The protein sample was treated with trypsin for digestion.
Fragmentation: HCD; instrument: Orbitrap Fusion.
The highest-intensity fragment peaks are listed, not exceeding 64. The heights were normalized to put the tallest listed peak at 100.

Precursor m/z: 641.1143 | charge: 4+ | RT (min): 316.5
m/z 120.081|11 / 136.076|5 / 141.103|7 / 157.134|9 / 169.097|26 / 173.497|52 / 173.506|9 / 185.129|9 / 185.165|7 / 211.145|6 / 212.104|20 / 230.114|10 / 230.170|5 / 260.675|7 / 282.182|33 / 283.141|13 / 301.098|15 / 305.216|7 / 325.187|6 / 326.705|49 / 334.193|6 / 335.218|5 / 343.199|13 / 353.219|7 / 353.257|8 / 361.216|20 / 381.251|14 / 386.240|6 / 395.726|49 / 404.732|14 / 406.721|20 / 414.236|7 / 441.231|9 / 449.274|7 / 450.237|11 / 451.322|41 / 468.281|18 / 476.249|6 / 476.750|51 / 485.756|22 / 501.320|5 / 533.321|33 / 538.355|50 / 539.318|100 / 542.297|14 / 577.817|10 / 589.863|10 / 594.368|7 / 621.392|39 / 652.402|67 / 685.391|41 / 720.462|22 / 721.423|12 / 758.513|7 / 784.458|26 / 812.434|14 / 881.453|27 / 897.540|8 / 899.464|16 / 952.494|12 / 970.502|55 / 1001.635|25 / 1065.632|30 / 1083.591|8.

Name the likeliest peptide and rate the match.
[+304.2071]-YAIC[+57.0215]SALAASALPALVM[+15.9949]SK[+304.2071] (firm, 99%)

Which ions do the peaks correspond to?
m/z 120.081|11 none / 136.076|5 imm Y / 141.103|7 int(PA-CO) / 157.134|9 int(AI-CO) / 169.097|26 int(PA) / 173.497|52 none / 173.506|9 none / 185.129|9 int(AI) / 185.165|7 none / 211.145|6 int(LP) / 212.104|20 int(AAS-H2O) / 230.114|10 int(AAS) / 230.170|5 none / 260.675|7 y2-H2O++ / 282.182|33 int(ALP) / 283.141|13 none / 301.098|15 none / 305.216|7 intact tag / 325.187|6 none / 326.705|49 none / 334.193|6 y3-H2O++ / 335.218|5 none / 343.199|13 y3++ / 353.219|7 int(ALPA) / 353.257|8 none / 361.216|20 none / 381.251|14 int(PALV) / 386.240|6 none / 395.726|49 none / 404.732|14 none / 406.721|20 none / 414.236|7 none / 441.231|9 none / 449.274|7 y5++ / 450.237|11 none / 451.322|41 y1 / 468.281|18 b1 / 476.249|6 none / 476.750|51 none / 485.756|22 none / 501.320|5 y7-CH4SO++ / 533.321|33 y7++ / 538.355|50 y2 / 539.318|100 b2 / 542.297|14 none / 577.817|10 none / 589.863|10 y8++ / 594.368|7 none / 621.392|39 y3-CH4SO / 652.402|67 b3 / 685.391|41 y3 / 720.462|22 y4-CH4SO / 721.423|12 none / 758.513|7 none / 784.458|26 y4 / 812.434|14 b4 / 881.453|27 b5-H2O / 897.540|8 y5 / 899.464|16 b5 / 952.494|12 b6-H2O / 970.502|55 b6 / 1001.635|25 y7-CH4SO / 1065.632|30 y7 / 1083.591|8 b7.